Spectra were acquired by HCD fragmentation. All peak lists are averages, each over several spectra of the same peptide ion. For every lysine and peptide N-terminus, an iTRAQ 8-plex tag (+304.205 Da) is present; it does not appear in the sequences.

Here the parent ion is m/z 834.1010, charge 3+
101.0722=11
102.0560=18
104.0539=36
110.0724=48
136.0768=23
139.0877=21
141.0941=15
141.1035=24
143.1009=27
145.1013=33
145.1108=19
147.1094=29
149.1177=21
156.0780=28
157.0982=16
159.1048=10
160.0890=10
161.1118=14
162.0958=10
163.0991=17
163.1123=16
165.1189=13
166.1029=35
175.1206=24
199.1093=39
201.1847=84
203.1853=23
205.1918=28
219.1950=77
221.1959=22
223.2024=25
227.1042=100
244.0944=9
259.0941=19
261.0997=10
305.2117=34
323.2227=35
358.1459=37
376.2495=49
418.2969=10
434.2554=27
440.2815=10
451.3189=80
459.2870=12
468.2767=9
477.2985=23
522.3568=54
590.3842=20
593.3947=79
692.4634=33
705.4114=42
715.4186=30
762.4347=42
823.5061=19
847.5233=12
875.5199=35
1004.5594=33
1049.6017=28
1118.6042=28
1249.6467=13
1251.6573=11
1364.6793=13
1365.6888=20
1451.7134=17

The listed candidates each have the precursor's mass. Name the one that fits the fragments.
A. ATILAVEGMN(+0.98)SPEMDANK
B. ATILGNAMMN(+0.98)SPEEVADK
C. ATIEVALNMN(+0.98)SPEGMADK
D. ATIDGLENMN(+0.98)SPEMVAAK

Answer D: ATIDGLENMN(+0.98)SPEMVAAK. b and y ions matched to peaks: 4 for A, 4 for B, 4 for C and 18 for D.

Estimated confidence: 0.99
Ion assignments: imm. E 102.0560, imm. M 104.0539, cleaved tag 305.2117, int PEM 358.1459, b1 376.2495, y1 451.3189, b2-18 459.2870, b2 477.2985, y2 522.3568, b3 590.3842, y3 593.3947, y4 692.4634, b4 705.4114, b5 762.4347, y5 823.5061, a6 847.5233, b6 875.5199, b7 1004.5594, y7 1049.6017, b8 1118.6042, b9 1249.6467, y9 1251.6573, b10 1364.6793, y10-17 1365.6888, b11 1451.7134